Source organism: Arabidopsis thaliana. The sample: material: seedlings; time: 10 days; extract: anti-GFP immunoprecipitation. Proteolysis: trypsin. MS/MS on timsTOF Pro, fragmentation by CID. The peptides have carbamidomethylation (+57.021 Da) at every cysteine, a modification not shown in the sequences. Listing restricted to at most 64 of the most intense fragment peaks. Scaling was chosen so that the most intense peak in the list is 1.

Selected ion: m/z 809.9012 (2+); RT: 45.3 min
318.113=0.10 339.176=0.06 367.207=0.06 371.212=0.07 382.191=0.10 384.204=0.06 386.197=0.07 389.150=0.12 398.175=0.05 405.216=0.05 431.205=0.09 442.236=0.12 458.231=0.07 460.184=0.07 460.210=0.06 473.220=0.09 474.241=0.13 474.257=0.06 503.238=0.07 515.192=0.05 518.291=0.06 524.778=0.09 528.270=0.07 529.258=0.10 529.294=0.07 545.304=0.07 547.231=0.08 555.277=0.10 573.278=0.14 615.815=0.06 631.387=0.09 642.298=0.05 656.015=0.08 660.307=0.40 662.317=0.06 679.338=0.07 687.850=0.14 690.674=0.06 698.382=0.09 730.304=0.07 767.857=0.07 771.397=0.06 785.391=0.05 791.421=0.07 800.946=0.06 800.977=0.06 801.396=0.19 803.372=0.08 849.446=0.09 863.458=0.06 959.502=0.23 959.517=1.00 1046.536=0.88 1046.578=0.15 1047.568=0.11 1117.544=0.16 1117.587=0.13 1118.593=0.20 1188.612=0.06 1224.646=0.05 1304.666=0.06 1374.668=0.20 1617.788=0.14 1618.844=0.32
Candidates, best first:
- LMADAASPACILETR	0.99
Mods: only the fixed ones | Elemental formula: C67H115N19O23S2 | Precursor error: +1.5 ppm | Intensity explained: 38% | Bond coverage: 9 of 14 | Neutral mass: 1617.788 Da | Order taken from the database: L1-M2, A3-D4, P8-A9, E13-R15
Peak annotations:
318.113=0.10[int. MAD] 339.176=0.06[unknown] 367.207=0.06[unknown] 371.212=0.07[unknown] 382.191=0.10[unknown] 384.204=0.06[unknown] 386.197=0.07[unknown] 389.150=0.12[int. MADA] 398.175=0.05[unknown] 405.216=0.05[y3] 431.205=0.09[b4] 442.236=0.12[unknown] 458.231=0.07[unknown] 460.184=0.07[unknown] 460.210=0.06[unknown] 473.220=0.09[unknown] 474.241=0.13[unknown] 474.257=0.06[unknown] 503.238=0.07[unknown] 515.192=0.05[unknown] 518.291=0.06[y4] 524.778=0.09[unknown] 528.270=0.07[unknown] 529.258=0.10[unknown] 529.294=0.07[unknown] 545.304=0.07[unknown] 547.231=0.08[unknown] 555.277=0.10[unknown] 573.278=0.14[b6] 615.815=0.06[unknown] 631.387=0.09[y5] 642.298=0.05[b7-18] 656.015=0.08[unknown] 660.307=0.40[b7] 662.317=0.06[unknown] 679.338=0.07[y13-17(2+)] 687.850=0.14[y13(2+)] 690.674=0.06[unknown] 698.382=0.09[unknown] 730.304=0.07[unknown] 767.857=0.07[unknown] 771.397=0.06[unknown] 785.391=0.05[unknown] 791.421=0.07[y6] 800.946=0.06[unknown] 800.977=0.06[unknown] 801.396=0.19[precursor-17(2+)] 803.372=0.08[unknown] 849.446=0.09[unknown] 863.458=0.06[unknown] 959.502=0.23[y8] 959.517=1.00[unknown] 1046.536=0.88[y9] 1046.578=0.15[unknown] 1047.568=0.11[unknown] 1117.544=0.16[unknown] 1117.587=0.13[y10] 1118.593=0.20[unknown] 1188.612=0.06[y11] 1224.646=0.05[unknown] 1304.666=0.06[unknown] 1374.668=0.20[y13] 1617.788=0.14[unknown] 1618.844=0.32[unknown]